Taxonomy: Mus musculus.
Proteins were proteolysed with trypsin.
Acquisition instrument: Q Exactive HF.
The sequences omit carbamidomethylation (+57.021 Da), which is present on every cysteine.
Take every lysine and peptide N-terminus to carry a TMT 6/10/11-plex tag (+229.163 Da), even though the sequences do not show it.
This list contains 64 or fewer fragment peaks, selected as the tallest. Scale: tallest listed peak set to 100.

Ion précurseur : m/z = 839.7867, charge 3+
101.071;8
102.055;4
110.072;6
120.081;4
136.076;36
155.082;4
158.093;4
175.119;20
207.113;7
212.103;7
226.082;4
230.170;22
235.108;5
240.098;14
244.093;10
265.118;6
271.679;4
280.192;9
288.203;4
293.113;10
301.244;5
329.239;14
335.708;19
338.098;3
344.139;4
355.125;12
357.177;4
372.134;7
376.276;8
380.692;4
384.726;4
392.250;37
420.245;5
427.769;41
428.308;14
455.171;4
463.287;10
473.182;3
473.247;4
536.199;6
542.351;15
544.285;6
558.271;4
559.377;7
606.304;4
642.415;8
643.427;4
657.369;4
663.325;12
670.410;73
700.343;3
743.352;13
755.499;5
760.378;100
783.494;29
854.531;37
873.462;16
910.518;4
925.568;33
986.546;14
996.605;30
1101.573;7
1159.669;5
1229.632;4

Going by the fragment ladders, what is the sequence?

The 3+ precursor at m/z 839.7867 corresponds to a neutral mass of 2516.338 Da.

The y ions, taken from the C-terminus, build up from water plus a proton (19.018):
y1 175.119: +156.101 = R
y2 288.203: +113.084 = L/I
y ion 606.304: +318.101 = an unread stretch
y ion 663.325: +57.021 = G
y ion 760.378: +97.053 = P
y ion 873.462: +113.084 = L/I
y ion 986.546: +113.084 = L/I
y ion 1101.573: +115.027 = D
y ion 1229.632: +128.059 = Q
Intact peptide (MH+) less the final y ion: 1287.71 = an unread stretch

b fragments, read from the N-terminus, starting with one proton (1.007):
b1 329.239: +328.232 = V with the terminal +229.16
b2 428.308: +99.069 = V
b3 542.351: +114.043 = N
b4 670.410: +128.059 = Q
b5 783.494: +113.084 = L/I
b6 854.531: +71.037 = A
b7 925.568: +71.037 = A
b8 996.605: +71.037 = A
b9 1159.669: +163.064 = Y

Between the cleavages of b 1159.669 and y 1229.632, by the precursor mass: 129.05 = E

Result: VVNQLAAAYEQDLLPG{318.101}LR, incomplete where a mass is shown. I and L are not distinguished.

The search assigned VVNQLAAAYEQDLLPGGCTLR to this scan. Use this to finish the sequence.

318.101 Da is GC(cam)T, whose residues add up to 318.100.
Total: 2516.326 Da calculated, 2516.338 Da from the precursor.

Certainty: 0.99
Peak annotations: 101.071 is Imm-Q; 102.055 is Imm-E; 136.076 is Imm-Y; 155.082 is internal PG; 158.093 is y1-NH3; 175.119 is y1; 207.113 is internal AY-CO; 212.103 is internal PGG; 230.170 is intact tag; 235.108 is internal AY; 244.093 is internal QD; 265.118 is internal YE-CO; 288.203 is y2; 293.113 is internal YE; 301.244 is a1; 329.239 is b1; 357.177 is internal QDL; 372.134 is internal PGGC; 380.692 is y7++; 428.308 is b2; 473.182 is internal PGGCT; 536.199 is internal YEQD; 542.351 is b3; 606.304 is y5; 642.415 is a4; 663.325 is y6; 670.410 is b4; 743.352 is y7-NH3; 755.499 is a5; 760.378 is y7; 783.494 is b5; 854.531 is b6; 873.462 is y8; 925.568 is b7; 986.546 is y9; 996.605 is b8; 1101.573 is y10; 1159.669 is b9; 1229.632 is y11